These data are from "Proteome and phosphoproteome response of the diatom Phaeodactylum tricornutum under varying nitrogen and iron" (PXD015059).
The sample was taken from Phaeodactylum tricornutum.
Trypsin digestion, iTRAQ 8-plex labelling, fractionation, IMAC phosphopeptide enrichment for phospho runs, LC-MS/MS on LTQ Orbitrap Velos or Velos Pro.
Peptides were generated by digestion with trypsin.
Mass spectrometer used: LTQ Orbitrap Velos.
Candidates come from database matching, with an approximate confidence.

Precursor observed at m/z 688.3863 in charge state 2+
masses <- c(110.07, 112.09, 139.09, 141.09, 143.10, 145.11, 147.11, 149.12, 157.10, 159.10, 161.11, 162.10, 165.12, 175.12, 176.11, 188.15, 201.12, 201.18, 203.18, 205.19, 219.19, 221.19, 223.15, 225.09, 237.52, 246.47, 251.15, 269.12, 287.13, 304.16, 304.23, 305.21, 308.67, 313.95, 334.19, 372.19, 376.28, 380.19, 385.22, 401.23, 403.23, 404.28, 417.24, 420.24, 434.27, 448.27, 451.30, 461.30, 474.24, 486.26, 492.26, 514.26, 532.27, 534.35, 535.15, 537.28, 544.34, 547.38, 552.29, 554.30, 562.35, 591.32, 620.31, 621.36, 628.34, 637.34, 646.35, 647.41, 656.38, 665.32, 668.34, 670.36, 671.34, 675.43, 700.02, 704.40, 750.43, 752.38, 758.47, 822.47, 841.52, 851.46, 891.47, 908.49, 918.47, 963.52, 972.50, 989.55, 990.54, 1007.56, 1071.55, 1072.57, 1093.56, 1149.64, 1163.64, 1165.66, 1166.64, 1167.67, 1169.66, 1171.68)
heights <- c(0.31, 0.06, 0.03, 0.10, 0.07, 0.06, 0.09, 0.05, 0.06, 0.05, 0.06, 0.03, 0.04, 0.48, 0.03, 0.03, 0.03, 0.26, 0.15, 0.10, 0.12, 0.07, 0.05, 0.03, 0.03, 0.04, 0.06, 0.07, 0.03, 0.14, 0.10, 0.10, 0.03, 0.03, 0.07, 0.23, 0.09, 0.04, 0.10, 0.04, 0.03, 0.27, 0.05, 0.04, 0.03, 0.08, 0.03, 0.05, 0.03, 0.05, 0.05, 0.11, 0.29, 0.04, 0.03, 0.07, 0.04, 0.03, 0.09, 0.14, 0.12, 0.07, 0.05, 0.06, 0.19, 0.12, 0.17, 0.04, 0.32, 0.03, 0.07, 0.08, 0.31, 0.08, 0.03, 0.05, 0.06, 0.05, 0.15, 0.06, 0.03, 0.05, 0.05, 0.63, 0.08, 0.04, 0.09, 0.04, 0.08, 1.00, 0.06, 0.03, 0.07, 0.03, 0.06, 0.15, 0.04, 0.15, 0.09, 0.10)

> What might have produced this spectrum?
(itraq8)-VGTLM(ox)HIER (near certain)

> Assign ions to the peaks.
110.07 [imm H]; 112.09 [imm R-NH3]; 175.12 [y1]; 287.13 [y2-NH3]; 304.16 [y2]; 376.28 [a1]; 404.28 [b1]; 417.24 [y3]; 461.30 [b2]; 534.35 [a3]; 537.28 [y4-NH3]; 544.34 [b3-H2O]; 554.30 [y4]; 562.35 [b3]; 637.34 [y5-CH4SO]; 656.38 [precursor-CH4SO^2+]; 675.43 [b4]; 758.47 [b5-CH4SO]; 822.47 [b5]; 908.49 [y8-CH4SO]; 972.50 [y8]